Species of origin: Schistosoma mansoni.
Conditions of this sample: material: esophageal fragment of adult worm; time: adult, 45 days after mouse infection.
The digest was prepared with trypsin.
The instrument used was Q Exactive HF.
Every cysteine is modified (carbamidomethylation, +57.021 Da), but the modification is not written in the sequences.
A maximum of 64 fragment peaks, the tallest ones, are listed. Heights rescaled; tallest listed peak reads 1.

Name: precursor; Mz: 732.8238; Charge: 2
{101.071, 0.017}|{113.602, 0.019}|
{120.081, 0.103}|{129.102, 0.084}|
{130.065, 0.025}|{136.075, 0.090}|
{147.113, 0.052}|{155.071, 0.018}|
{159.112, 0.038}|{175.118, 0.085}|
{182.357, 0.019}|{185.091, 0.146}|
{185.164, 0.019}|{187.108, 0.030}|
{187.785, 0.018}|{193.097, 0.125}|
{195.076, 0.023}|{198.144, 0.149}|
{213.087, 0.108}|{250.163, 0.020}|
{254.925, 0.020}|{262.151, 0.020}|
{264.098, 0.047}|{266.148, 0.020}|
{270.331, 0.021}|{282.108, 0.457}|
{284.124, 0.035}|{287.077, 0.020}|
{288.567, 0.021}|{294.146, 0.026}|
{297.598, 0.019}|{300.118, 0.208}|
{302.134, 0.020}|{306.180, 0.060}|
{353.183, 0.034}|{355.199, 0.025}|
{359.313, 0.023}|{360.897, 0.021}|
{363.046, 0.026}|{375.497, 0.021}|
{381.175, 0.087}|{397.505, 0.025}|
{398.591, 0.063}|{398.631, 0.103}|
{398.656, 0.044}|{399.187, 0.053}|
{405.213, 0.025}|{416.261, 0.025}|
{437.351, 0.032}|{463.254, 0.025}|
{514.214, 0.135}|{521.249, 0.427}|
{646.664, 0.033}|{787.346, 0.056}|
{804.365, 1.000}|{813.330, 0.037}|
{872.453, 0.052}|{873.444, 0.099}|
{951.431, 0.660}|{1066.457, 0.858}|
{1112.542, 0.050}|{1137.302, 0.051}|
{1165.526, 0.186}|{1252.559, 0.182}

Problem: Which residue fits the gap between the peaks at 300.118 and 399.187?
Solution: The step is 99.069; valine (V) has residue mass 99.068 and matches it.

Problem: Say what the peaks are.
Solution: immonium F = 120.081, internal-SV-CO = 159.112, y1 = 175.118, a2 = 185.091, internal-SV = 187.108, b2-H2O = 195.076, b2 = 213.087, y2 = 262.151, b3-H2O = 282.108, internal-PAD = 284.124, b3 = 300.118, internal-SVD = 302.134, b4-H2O = 381.175, b4 = 399.187, b5 = 514.214, y4 = 521.249, y7-NH3 = 787.346, y7 = 804.365, y8 = 951.431, y9 = 1066.457, y10 = 1165.526, y11 = 1252.559

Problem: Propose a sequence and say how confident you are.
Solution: DPSVDFPADVCSR
Est. probability: 0.99

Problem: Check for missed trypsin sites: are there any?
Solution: It has none.

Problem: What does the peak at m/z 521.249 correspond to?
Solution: m/z 521.249 is assigned as y4, that is, the last 4 residues (VCSR), charge 1+.

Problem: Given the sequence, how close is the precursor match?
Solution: The m/z should be 732.8248 in theory, so the error is -1.4 ppm.

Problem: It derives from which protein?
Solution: Dynein heavy chain, cytoplasmic (A0A3Q0KQP0), residues 3778 to 3790; it is shared, with other genes numbering 1.